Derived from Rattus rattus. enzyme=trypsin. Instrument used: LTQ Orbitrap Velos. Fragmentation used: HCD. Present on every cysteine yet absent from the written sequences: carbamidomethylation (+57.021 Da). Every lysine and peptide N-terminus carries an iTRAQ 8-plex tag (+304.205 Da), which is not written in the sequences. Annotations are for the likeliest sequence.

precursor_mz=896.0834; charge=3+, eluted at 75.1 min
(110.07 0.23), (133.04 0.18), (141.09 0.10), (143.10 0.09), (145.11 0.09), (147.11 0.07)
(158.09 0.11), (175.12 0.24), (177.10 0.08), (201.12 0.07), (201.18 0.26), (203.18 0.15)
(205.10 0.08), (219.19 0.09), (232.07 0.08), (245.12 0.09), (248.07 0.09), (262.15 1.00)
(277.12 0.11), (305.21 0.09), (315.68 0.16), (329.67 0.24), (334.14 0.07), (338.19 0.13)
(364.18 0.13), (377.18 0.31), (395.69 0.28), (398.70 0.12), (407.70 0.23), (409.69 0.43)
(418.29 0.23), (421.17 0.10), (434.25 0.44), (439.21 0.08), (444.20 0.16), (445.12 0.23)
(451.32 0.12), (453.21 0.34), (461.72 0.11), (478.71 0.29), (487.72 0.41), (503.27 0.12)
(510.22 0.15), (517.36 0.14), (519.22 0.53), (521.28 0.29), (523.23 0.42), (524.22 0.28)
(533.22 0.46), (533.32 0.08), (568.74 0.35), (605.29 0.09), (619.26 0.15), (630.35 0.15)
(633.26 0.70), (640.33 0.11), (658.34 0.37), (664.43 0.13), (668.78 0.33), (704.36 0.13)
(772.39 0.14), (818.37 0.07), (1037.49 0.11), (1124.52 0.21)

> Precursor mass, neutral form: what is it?
The neutral mass is 2685.228 Da, from (m/z − 1.00728) × 3.

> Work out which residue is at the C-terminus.
R = arginine.

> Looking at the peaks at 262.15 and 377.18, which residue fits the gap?
Subtraction gives 115.03, which matches the residue mass of aspartate (D) (115.03).

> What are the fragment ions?
110.07 = immonium H, 133.04 = immonium C(cam), 158.09 = y1-NH3, 175.12 = y1, 177.10 = internal GF-CO, 201.12 = internal LS, 205.10 = internal GF, 232.07 = internal CA, 245.12 = y2-NH3, 248.07 = internal CS, 262.15 = y2, 277.12 = internal FE, 305.21 = intact tag, 329.67 = b3++, 334.14 = internal GFE, 377.18 = y3, 409.69 = b4++, 421.17 = internal SGFE, 434.25 = b1, 444.20 = b5-H2O++, 453.21 = b5++, 503.27 = b2-H2O, 521.28 = b2, 524.22 = b6-H2O++, 533.22 = b6++, 568.74 = b7++, 605.29 = y5, 630.35 = a3, 633.26 = b8++, 640.33 = b3-H2O, 658.34 = b3, 668.78 = b9++, 704.36 = y6, 818.37 = b4, 1037.49 = y9, 1124.52 = y10

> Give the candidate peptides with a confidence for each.
1) ESHCSCAEALLSGFEVIDDSR (0.99)

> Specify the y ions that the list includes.
y1, y2, y3, y5, y6, y9 and y10.

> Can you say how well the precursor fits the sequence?
Theoretical m/z 896.0845; mass error -1.3 ppm.

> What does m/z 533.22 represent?
Ion: b6++. m/z: 533.22. Corresponds to the first 6 residues (ESHCSC), charge 2+.